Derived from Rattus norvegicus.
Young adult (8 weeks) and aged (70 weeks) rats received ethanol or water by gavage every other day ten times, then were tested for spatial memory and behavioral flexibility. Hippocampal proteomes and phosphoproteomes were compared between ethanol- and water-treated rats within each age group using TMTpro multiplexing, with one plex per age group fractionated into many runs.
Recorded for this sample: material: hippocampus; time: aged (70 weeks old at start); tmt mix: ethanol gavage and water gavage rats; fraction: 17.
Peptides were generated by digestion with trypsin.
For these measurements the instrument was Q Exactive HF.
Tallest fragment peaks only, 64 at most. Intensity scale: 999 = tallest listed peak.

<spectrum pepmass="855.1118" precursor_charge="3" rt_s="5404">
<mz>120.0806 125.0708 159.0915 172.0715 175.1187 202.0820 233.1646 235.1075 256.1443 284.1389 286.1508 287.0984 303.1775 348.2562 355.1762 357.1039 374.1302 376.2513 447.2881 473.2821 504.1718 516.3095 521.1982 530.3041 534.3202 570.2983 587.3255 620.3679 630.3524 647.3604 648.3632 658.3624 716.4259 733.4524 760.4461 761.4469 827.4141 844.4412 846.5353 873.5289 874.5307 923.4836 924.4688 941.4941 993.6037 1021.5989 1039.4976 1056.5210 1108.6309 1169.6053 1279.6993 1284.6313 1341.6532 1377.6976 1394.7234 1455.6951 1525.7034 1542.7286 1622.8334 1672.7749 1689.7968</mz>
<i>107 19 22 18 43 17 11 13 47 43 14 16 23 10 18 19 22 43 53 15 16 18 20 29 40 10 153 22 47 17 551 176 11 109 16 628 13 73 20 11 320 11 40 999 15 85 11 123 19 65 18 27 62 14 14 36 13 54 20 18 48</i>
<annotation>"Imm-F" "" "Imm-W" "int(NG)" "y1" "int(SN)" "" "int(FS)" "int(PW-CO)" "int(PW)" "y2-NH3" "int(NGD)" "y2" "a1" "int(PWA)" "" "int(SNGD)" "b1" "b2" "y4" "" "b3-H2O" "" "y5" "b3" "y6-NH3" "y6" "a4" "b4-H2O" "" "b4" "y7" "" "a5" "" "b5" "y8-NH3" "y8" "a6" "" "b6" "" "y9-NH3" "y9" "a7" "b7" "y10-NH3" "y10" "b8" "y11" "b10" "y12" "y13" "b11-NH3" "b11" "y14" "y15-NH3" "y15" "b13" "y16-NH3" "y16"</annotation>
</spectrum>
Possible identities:
1. (tmtpro)-AASNIIFSNGDLDPWAGGGIQR - 99%
Theoretical neutral mass: 2562.3151 Da
Error: -0.6 ppm
Share of listed intensity explained: 97%
Bonds covered: 20 of 21
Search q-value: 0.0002
Protein: Dipeptidyl peptidase 2 (Dpp7, Q9EPB1)
Protein positions: 416-437